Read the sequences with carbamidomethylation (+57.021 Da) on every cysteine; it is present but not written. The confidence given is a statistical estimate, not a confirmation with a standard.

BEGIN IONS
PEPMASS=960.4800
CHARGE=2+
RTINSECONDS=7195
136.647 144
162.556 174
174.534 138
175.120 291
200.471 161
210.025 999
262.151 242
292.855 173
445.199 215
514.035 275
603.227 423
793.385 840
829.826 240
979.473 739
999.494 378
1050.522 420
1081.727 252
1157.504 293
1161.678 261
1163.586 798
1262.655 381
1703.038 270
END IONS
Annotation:
  175.120 y1
  262.151 y2
  793.385 y7
  979.473 y9
  1050.522 y10
  1163.586 y11
  1262.655 y12
Likeliest peptide: ATEQEVVLASVPATFDSR
Probability correct: 0.90
Competing matches: none close
Mods: none
Molecular formula: C83H134N22O30
Calculated monoisotopic mass: 1918.9636 Da
Error: -9.5 ppm
Share of listed intensity explained: 46%
Backbone bonds with an ion: 7 of 17
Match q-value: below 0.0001
From protein: Gut-specific cysteine proteinase (cpr-1, P25807)
Residues: 75-92
Protein's organism: Caenorhabditis elegans
Observed mass: 1918.945 Da

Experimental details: This one is from Caenorhabditis elegans. Digestion was done with trypsin. Note that the instrument was Q Exactive.